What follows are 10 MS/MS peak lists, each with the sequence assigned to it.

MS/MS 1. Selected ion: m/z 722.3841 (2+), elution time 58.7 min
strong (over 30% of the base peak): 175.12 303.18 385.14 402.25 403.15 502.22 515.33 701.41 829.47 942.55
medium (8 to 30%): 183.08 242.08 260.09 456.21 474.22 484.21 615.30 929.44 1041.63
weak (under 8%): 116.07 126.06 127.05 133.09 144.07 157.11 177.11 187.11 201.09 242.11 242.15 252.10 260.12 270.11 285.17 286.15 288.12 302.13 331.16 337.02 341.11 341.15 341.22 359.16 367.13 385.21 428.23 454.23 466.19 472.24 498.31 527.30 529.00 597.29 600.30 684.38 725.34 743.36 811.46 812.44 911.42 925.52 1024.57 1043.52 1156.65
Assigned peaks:
116.07	a1
144.07	b1
157.11	y1-18
175.12	y1
183.08	b2-18
201.09	b2
242.08	internal-GSD-18
242.15	internal-LQ
260.09	internal-GSD
260.12	a3
270.11	b3-18
285.17	y2-18
286.15	y2-17
288.12	b3
302.13	internal-SDV
303.18	y2
341.22	internal-VLQ
359.16	internal-GSDV
385.14	b4-18
402.25	y3
403.15	b4
428.23	internal-LQW
474.22	a5
484.21	b5-18
498.31	y4-17
502.22	b5
515.33	y4
527.30	internal-VLQW
597.29	b6-18
615.30	b6
684.38	y5-17
701.41	y5
725.34	b7-18
743.36	b7
812.44	y6-17
829.47	y6
911.42	b8-18
925.52	y7-17
929.44	b8
942.55	y7
1041.63	y8
1156.65	y9
Candidate sequences:
  [Acetyl]-TGSDVLQWIVQR | near certain
Source protein: Regulator of G-protein signaling 9 (RGS9, O75916)

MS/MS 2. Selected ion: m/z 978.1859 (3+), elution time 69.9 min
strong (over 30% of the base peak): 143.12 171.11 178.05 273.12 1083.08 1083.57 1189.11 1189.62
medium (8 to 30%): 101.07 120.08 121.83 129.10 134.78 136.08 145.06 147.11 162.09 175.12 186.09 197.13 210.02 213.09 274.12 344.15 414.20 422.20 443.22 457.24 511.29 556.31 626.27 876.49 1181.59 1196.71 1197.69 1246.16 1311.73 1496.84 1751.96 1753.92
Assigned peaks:
101.07	Imm-Q
143.12	a2
171.11	b2
175.12	y1
273.12	internal-SGQ
414.20	internal-PTTN
443.22	b5
556.31	b6
626.27	internal-PDPTTN
876.49	y17(2+)
1083.08	y21(2+)
1181.59	b12
1189.11	y23(2+)
1189.62	y23(2+) 13C
1196.71	y11
1311.73	y12
1496.84	y14
1751.96	y17
Candidate sequences:
  AVSGQLPDPTTNPSAGKDGPSLLVVEQVR | very likely
Source protein: Leucine-rich repeat-containing protein 47 (LRRC47, Q8N1G4)

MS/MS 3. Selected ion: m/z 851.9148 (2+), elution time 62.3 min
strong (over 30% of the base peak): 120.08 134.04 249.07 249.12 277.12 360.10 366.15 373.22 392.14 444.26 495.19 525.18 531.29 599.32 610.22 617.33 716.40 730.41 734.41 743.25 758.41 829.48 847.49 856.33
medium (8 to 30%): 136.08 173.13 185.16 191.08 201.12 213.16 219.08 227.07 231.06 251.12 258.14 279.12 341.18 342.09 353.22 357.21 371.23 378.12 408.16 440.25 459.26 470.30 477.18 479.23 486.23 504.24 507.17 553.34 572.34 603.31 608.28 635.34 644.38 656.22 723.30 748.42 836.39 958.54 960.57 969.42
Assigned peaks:
120.08	Imm-F
134.04	y1
136.08	Imm-Y
173.13	internal-IS-28
185.16	a2
191.08	internal-SM-28
201.12	internal-IS
213.16	b2
219.08	internal-SM
231.06	y2-18
249.07	y2
249.12	internal-FE-28
251.12	internal-MF-28
258.14	internal-SAV
277.12	internal-FE
279.12	internal-MF
353.22	b4-18
360.10	y3-18
366.15	internal-SMF
371.23	b4
378.12	y3
392.14	internal-FED
408.16	internal-MFE
470.30	b5
479.23	internal-ISMF
495.19	internal-SMFE
507.17	y4-18
525.18	y4
553.34	b6-18
656.22	y5
716.40	b7-18
734.41	b7
743.25	y6
829.48	b8-18
847.49	b8
856.33	y7
960.57	b9
969.42	y8
Candidate sequences:
  VISAVTYIISMFEDD | near certain
Source protein: Glutamyl aminopeptidase (ENPEP, Q07075)

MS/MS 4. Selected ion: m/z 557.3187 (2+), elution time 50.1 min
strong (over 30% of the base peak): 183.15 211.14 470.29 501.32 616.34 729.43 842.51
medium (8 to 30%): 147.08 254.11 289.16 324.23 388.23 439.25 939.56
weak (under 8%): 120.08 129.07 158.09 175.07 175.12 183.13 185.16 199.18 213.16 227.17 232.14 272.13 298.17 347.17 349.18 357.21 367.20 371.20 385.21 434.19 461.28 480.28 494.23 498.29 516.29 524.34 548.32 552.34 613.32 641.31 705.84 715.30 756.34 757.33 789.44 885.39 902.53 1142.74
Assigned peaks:
147.08	a2
158.09	y1-17
175.07	b2
175.12	y1
183.15	internal-PL-28
185.16	internal-IV-28
199.18	internal-LL-28
211.14	internal-PL
213.16	internal-IV
227.17	internal-LL
232.14	y2
254.11	b3-18
272.13	b3
289.16	y3
298.17	internal-SPL
324.23	internal-PLL
357.21	a4
367.20	b4-18
371.20	y4-17
385.21	b4
388.23	y4
439.25	internal-PLLD
461.28	y9-18(2+)
470.29	y9(2+)
480.28	b5-18
498.29	b5
501.32	y5
548.32	parent-18(2+)
552.34	internal-PLLDI
613.32	b6
616.34	y6
729.43	y7
842.51	y8
939.56	y9
Candidate sequences:
  SSPLLDIVGGR | near certain
Source protein: Azurocidin (AZU1, P20160)

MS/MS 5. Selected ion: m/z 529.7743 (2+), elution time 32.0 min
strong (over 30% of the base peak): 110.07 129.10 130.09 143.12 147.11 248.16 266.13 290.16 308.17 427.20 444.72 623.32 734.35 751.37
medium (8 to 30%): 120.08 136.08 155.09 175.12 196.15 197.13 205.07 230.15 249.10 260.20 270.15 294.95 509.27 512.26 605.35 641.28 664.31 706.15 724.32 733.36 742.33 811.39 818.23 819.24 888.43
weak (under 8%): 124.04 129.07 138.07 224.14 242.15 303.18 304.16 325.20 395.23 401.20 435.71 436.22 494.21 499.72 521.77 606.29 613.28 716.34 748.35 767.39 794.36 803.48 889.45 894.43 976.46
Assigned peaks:
110.07	Imm-H
120.08	Imm-F
129.10	y1-18
130.09	y1-17
143.12	a2
147.11	y1
230.15	y2-18
248.16	y2
266.13	internal-HQ
290.16	b3-18
308.17	b3
395.23	y3
444.72	y8(2+)
509.27	y5
606.29	y6-17
623.32	y6
664.31	b7
733.36	y7-18
734.35	y7-17
751.37	y7
794.36	b8-17
811.39	b8
894.43	b9-18
Candidate sequences:
  GIHQNGGFTK | near certain
Source protein: Protein wntless homolog (WLS, Q5T9L3)

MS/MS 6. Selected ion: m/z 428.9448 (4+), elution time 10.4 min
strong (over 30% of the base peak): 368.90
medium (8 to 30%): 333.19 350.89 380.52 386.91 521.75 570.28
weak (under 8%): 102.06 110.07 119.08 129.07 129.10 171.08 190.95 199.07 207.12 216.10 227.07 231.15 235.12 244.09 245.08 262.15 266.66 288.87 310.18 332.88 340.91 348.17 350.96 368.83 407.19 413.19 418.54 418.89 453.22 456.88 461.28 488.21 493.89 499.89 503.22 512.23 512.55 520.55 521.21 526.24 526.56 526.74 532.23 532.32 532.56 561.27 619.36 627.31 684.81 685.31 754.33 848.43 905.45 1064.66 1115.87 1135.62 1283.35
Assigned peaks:
102.06	Imm-E
110.07	Imm-H
199.07	b2-17
207.12	y6(3+)
216.10	b2
231.15	y4(2+)
262.15	y2
266.66	y5(2+)
310.18	y6(2+)
333.19	y3
348.17	y10(3+)
380.52	y11(3+)
418.54	y12(3+)
453.22	y9(2+)
456.88	y13(3+)
461.28	y4
499.89	y14(3+)
521.75	y10(2+)
532.32	y5
561.27	y11-18(2+)
570.28	y11(2+)
684.81	y13(2+)
685.31	y13(2+) 13C
848.43	y8
905.45	y9
Candidate sequences:
  TNEDNPHGNDSAKASR | near certain
Source protein: X-ray repair cross-complementing protein 6 (XRCC6, P12956)

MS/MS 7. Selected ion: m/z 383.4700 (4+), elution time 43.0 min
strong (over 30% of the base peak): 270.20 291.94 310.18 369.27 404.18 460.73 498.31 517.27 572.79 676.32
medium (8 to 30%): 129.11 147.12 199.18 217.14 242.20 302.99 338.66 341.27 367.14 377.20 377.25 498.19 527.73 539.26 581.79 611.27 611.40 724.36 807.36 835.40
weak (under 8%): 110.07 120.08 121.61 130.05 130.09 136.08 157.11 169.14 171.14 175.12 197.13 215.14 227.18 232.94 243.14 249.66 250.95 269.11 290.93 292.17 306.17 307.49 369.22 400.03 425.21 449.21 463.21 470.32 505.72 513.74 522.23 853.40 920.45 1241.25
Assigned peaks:
129.11	y1-18
130.09	y1-17
136.08	Imm-Y
147.12	y1
249.66	b4(2+)
292.17	y2-18
310.18	y2
341.27	a3
369.27	b3
425.21	y3
470.32	a4
498.31	b4
522.23	y4-18
611.40	b5
Candidate sequences:
  LVRELLAVPDN[Deamidated]YK | very likely
Source protein: Phosphoserine aminotransferase (PSAT1, Q9Y617)

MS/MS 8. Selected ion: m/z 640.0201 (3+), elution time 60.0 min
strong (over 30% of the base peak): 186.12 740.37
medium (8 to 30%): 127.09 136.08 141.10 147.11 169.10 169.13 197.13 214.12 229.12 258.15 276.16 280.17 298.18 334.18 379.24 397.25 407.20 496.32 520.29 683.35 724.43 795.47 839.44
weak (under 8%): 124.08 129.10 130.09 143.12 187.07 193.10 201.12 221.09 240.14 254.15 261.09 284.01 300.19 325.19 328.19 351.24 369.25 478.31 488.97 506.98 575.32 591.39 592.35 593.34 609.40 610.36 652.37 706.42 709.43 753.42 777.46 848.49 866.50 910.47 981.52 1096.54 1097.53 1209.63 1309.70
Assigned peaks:
129.10	y1-18
130.09	y1-17
136.08	Imm-Y
147.11	y1
169.13	internal-VP-28
186.12	a2
187.07	internal-DA
193.10	internal-GY-28
197.13	internal-VP
201.12	internal-VT
214.12	b2
221.09	internal-GY
229.12	internal-LD
258.15	y2-18
261.09	internal-ME
276.16	y2
280.17	internal-PVT-18
298.18	internal-PVT
300.19	internal-VTV
328.19	internal-VLD
334.18	internal-GYI
397.25	internal-VPVT
407.20	y3
496.32	internal-PVTVV
520.29	y4
592.35	b6-18
593.34	b6-17
609.40	internal-PVTVVL
610.36	b6
683.35	y5
709.43	b7
740.37	y6
839.44	y7
910.47	y8
981.52	y9
1096.54	y10
1209.63	y11
Candidate sequences:
  NVPVTVVLDAAVGYIMEK | near certain
Source protein: Translation initiation factor eIF2B subunit alpha (EIF2B1, Q14232)

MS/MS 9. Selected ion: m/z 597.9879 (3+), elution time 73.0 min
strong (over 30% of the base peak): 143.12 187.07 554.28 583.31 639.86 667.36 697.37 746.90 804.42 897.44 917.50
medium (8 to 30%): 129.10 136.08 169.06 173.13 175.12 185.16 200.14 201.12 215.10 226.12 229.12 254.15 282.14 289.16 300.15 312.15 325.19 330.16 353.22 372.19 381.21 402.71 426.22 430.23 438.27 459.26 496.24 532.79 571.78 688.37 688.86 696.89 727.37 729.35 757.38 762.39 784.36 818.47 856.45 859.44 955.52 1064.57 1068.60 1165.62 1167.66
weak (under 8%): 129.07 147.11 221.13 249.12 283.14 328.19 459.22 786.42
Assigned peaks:
169.06	b2-18
175.12	y1
187.07	b2
201.12	internal-N[Deamidated]L-28
215.10	internal-VN[Deamidated]
221.13	internal-TF-28
229.12	internal-N[Deamidated]L
249.12	internal-TF
282.14	b3-18
289.16	y2
300.15	b3
312.15	internal-N[Deamidated]LT-18
328.19	internal-LVN[Deamidated]
330.16	internal-N[Deamidated]LT
381.21	b4-18
402.71	y6(2+)
426.22	y3
459.26	y7(2+)
496.24	b5-18
532.79	y8(2+)
554.28	y4
583.31	y9(2+)
639.86	y10(2+)
667.36	y5
688.37	y11-18(2+)
688.86	y11-17(2+)
697.37	y11(2+)
746.90	y12(2+)
804.42	y6
917.50	y7
1064.57	y8
1165.62	y9
Candidate sequences:
  EGLVN[Deamidated]LTFIHLQHNR | near certain
Source protein: Lumican (LUM, P51884)

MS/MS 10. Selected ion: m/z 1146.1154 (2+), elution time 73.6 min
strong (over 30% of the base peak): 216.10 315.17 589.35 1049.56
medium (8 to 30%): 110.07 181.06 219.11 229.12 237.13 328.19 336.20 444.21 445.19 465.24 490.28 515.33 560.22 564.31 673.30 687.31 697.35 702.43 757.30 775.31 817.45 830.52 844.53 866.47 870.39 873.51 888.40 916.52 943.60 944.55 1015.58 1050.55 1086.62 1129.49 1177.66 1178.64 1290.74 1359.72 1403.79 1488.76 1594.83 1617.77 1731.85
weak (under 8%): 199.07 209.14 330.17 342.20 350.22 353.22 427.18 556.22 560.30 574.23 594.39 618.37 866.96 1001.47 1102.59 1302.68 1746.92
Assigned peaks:
110.07	Imm-H
199.07	b2-17
209.14	internal-VH-28
216.10	b2
229.12	internal-VE
237.13	internal-VH
315.17	b3
328.19	internal-VID
330.17	internal-VET
336.20	internal-VVH
342.20	internal-DLI
350.22	internal-HVI
353.22	internal-PGVV
427.18	b4-17
444.21	b4
445.19	internal-VETD
465.24	internal-HVID
490.28	internal-PGVVH
589.35	internal-PGVVHV
697.35	y6
757.30	b7-18
775.31	b7
866.47	b16(2+)
870.39	b8-18
888.40	b8
1001.47	b9
1049.56	y10
1102.59	y20(2+)
1177.66	y11
1290.74	y12
Candidate sequences:
  SQVETDDLILKPGVVHVIDVD | near certain
Source protein: Aquaporin-4 (AQP4, P55087)

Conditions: Sample organism: Homo sapiens. Fragmentation was carried out by HCD.